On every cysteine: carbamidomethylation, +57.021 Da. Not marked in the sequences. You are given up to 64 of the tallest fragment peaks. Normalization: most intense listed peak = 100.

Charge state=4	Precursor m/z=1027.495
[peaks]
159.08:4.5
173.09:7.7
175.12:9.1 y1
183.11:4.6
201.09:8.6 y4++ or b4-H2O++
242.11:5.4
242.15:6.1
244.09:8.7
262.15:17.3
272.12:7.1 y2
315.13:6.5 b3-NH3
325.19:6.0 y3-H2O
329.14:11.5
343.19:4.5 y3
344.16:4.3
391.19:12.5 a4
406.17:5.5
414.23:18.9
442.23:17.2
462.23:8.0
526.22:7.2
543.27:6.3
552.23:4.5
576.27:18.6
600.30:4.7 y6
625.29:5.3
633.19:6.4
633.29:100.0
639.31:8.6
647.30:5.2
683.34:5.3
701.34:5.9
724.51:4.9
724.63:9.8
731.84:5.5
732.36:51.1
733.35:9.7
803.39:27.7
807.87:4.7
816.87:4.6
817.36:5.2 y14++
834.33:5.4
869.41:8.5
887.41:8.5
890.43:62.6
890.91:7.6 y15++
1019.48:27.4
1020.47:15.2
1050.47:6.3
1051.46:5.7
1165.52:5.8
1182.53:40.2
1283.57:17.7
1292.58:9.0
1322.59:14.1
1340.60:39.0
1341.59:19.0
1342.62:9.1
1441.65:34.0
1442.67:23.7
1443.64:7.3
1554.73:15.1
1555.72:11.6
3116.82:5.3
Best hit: MISSGHELTTDYDEKALHELGFKDMQM[+15.9949]VFVSLGAPR and a potassium ion in place of a proton (+37.956 Da), position not fixed by the fragments (confidence 25%); MISSGHELTTDYDEKALHELGFKDM[+15.9949]QMVFVSLGAPR and a potassium ion in place of a proton (+37.956 Da), position not fixed by the fragments (confidence 10%)

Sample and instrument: Origin (species): Homo sapiens. Recorded for this sample: material: cells; extract: streptavidin pull-down of biotinylated proteins. The enzyme used for digestion was trypsin. The experiment used Q Exactive HF as its mass spectrometer. MS2 resolution: low (0.5 m/z tolerance).